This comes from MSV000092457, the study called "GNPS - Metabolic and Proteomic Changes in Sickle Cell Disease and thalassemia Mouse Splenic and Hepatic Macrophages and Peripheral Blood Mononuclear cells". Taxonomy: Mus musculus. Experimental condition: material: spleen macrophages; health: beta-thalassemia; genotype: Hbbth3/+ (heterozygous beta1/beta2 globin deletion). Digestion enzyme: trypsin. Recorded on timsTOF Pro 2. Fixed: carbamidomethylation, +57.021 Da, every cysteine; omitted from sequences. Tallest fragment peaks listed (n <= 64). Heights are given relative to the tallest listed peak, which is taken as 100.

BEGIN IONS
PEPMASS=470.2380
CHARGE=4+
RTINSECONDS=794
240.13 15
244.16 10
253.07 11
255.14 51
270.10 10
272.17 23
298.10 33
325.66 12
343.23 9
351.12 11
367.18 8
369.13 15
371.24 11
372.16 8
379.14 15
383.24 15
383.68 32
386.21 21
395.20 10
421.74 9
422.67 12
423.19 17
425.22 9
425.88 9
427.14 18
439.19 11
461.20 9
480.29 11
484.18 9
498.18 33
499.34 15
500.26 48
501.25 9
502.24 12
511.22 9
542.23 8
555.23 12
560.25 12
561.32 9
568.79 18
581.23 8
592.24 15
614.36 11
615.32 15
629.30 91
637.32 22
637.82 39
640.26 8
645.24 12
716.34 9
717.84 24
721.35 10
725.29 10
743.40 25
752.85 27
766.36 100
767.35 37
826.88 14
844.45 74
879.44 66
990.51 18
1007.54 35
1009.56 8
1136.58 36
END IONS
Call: LIFACHEKLHENNPR
Probability: 99%
Modifications: only the fixed ones | Theoretical neutral mass: 1876.9366 Da | Matched intensity: 56% | Backbone bonds with an ion: 10 of 14 | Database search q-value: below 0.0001 | Protein's organism: Mus musculus
Peak annotations:
  766.36 y6
  629.30 y5
  879.44 y7
  255.14 y2-NH3
  500.26 y4
  1136.58 y9
  1007.54 y8
  298.10 int. CH
  498.18 int. ACHE
  383.68 y6²⁺
  752.85 y12²⁺
  272.17 y2
  637.32 y10²⁺
  386.21 y3
  990.51 y8-NH3
  568.79 y9²⁺
  427.14 int. CHE
  379.14 int. FAC
  369.13 int. ACH
  555.23 int. CHEK
  502.24 y12³⁺
  395.20 int. HEK
  425.22 y10³⁺